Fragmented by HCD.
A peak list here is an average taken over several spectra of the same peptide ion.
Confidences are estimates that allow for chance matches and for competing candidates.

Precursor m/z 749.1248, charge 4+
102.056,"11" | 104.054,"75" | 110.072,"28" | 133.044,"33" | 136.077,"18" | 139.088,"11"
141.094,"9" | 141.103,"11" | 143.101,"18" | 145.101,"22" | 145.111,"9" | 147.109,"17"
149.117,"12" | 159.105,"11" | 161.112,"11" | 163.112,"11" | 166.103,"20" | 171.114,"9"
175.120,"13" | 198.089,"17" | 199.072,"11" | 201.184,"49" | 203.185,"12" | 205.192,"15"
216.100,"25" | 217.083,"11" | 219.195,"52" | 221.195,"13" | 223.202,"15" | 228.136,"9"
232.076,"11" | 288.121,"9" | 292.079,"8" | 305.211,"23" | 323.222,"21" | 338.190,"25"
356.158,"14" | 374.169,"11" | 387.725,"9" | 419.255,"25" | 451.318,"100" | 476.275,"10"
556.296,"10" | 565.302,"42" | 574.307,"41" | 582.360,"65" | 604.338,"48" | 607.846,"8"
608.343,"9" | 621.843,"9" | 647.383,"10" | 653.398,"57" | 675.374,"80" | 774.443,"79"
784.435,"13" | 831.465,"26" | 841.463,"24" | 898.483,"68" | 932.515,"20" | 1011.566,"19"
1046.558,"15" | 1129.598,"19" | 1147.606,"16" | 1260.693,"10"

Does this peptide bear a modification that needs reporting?
Yes; an iTRAQ 8-plex tag on the N-terminus, carbamidomethylation on C16 and an iTRAQ 8-plex tag on K24.

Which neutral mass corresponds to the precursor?
Computed: 2992.470 Da. Method: (m/z − 1.00728) × 4.

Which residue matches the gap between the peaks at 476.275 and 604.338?
The spacing of 128.063 matches glutamine (Q), whose residue mass is 128.059.

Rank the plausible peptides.
  (itraq8)-NGQAVGTNTIGSSEAC(cam)MLGGMAMK(itraq8): 99%

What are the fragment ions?
102.06 is imm(E), 104.05 is imm(M), 133.04 is imm(C(cam)), 171.11 is internal AV, 198.09 is internal TN-H2O, 199.07 is internal SE-H2O, 216.10 is internal TN, 217.08 is internal SE, 228.14 is internal AVG, 232.08 is internal AC(cam), 288.12 is internal SEA, 292.08 is internal C(cam)M, 305.21 is intact tag, 374.17 is internal GTNT, 419.26 is b1, 451.32 is y1, 476.28 is b2, 582.36 is y2, 604.34 is b3, 647.38 is a4, 653.40 is y3, 675.37 is b4, 774.44 is b5, 784.44 is y4, 831.47 is b6, 841.46 is y5, 898.48 is y6, 932.52 is b7, 1011.57 is y7, 1046.56 is b8, 1129.60 is b9-H2O, 1147.61 is b9, 1260.69 is b10